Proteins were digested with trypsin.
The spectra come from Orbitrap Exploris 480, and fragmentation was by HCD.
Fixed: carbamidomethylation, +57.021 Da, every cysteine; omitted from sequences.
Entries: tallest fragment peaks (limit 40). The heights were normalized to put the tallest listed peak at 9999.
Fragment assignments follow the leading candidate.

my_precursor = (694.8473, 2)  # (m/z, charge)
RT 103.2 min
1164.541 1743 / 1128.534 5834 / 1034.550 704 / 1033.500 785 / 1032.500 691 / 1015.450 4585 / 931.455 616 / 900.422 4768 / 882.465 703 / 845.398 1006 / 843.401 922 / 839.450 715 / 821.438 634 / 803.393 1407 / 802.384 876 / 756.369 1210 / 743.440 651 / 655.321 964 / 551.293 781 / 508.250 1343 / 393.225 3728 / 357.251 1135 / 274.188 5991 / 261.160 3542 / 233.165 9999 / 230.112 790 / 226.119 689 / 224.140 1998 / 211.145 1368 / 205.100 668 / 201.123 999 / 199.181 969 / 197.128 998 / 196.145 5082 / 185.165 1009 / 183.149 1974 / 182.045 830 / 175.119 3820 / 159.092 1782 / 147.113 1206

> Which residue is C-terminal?
R, arginine.

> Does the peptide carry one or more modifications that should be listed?
Nope.

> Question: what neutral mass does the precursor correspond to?
Subtract 1.00728 from the m/z and multiply the result by 2: 1387.680 Da.

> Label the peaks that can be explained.
175.119: y1 +R | 274.188: y2 +V | 756.369: y6 | 843.401: y7 +S | 900.422: y8 +G | 1015.450: y9 +D | 1128.534: y10 +L | 261.160: b2 +FI | 233.165: a2

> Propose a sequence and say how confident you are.
FILDGSGYFDVR
Estimated confidence: very high, 99%